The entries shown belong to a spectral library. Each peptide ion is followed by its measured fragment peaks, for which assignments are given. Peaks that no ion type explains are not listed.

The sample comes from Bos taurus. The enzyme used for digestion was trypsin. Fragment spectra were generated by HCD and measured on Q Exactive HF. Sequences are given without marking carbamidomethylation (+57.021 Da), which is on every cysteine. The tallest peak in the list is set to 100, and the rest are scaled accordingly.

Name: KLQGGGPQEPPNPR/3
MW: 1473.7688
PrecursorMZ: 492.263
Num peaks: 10
175.119 23 y1
272.171 39 y2
290.664 28 y5 2+
370.244 11 b3
483.269 35 y4
484.282 10 b5
541.310 33 b6
580.321 100 y5
691.350 8 y6-H2O
766.416 10 b8
Chance of being right: 99%